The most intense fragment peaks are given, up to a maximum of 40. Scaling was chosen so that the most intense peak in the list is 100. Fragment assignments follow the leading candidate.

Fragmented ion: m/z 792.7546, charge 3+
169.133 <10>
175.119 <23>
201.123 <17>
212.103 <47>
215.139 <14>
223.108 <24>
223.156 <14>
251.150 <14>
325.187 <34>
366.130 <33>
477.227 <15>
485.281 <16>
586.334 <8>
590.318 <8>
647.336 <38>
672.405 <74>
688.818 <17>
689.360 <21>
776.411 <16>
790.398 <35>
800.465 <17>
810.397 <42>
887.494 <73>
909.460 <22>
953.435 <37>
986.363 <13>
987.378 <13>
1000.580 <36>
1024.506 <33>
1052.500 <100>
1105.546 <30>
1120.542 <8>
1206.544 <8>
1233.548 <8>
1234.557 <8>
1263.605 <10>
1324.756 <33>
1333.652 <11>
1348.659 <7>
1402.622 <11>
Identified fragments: 175.119 is y1; 201.123 is int(LS); 212.103 is int(PN); 325.187 is int(PNL); 672.405 is y6; 800.465 is y7; 887.494 is y8; 953.435 is b8; 1000.580 is y9; 1024.506 is a9; 1052.500 is b9; 1263.605 is b11; 1324.756 is y12
What it could be:
1. SQTRDTTYVPNLLSQPSSLIR: very likely
Modifications: none; Theoretical neutral mass: 2375.2445 Da; Precursor error: -1.1 ppm; Intensity explained: 53%; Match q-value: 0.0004; From protein: Apoptosis-enhancing nuclease (Aen, Q9CZI9); Protein positions: 208-228; Protein's organism: Mus musculus; Precursor neutral mass: 2375.242 Da

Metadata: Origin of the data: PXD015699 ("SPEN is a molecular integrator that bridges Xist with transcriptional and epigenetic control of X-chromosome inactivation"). Source organism: Mus musculus. Experimental condition: material: nuclear extract; extract: GFP-trap immunoprecipitate. The peptides result from digestion with trypsin. Fragment spectra were generated by HCD and measured on Q Exactive HF-X.